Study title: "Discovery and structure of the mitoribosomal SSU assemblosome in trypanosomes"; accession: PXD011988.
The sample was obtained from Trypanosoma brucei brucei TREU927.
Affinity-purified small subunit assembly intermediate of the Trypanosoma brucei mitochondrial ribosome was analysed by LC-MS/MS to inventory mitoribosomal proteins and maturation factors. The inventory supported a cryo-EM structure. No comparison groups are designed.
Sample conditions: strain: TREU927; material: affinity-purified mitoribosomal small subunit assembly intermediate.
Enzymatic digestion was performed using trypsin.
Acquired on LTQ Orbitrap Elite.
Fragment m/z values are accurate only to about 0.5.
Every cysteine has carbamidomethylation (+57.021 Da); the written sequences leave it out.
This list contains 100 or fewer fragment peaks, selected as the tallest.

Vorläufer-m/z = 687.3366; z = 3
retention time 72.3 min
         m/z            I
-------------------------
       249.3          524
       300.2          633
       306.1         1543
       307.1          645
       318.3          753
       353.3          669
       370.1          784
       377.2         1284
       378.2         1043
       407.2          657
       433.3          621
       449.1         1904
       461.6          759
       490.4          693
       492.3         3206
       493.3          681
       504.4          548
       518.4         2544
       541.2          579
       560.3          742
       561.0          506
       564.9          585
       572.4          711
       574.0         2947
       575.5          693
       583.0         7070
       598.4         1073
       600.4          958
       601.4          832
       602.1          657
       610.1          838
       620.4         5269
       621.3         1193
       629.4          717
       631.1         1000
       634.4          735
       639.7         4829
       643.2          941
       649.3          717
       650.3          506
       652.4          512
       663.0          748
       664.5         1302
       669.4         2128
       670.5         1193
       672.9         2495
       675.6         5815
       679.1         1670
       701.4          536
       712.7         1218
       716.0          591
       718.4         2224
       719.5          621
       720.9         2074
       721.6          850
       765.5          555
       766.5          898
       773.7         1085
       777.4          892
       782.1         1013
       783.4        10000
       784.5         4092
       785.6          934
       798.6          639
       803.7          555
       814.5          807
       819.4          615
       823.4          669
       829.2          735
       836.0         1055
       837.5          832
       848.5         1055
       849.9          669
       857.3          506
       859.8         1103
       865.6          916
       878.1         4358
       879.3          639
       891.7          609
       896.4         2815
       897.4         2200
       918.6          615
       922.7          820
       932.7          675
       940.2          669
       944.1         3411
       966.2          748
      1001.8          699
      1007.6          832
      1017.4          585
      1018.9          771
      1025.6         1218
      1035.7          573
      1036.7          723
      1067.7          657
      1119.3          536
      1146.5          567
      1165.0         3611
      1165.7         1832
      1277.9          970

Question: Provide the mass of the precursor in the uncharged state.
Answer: Taking the proton mass 1.00728 off the m/z and then multiplying by 3 gives 2058.988 Da.

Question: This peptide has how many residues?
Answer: It has 17 residues.

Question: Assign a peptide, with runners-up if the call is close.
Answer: QIQSNFFGLELYQDAMR
Assignment confidence: 0.99
Also possible: n/a

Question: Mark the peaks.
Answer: 783.4 y6+ | 583.0 b10++ | 620.4 y5+ | 639.7 b11++ | 878.1 b15++ | 784.5 y6+ isotope | 492.3 y4+ | 574.0 b10-H2O++ | 896.4 y7+ | 518.4 b9++ | 718.4 b6+ | 720.9 b12++ | 306.1 y2+ | 377.2 y3+ | 1025.6 y8+ | 621.3 y5+ isotope | 598.4 y10++ | 865.6 b7+ | 493.3 y4+ isotope | 353.3 b3-NH3+ | 719.5 b6+ isotope | 1035.7 b9+ | 765.5 y6-H2O+ | 701.4 b6-NH3+

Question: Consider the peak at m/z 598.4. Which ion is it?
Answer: m/z 598.4 corresponds to y10++, i.e. the last 10 residues (GLELYQDAMR), charge 2+.

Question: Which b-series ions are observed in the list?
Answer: b6, b7, b9, b10, b11, b12 and b15.

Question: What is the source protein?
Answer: Large ribosomal subunit protein mL46 (Tb07.26A24.460, Q57X87), residues 109 to 125.

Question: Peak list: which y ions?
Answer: y2, y3, y4, y5, y6, y7, y8 and y10.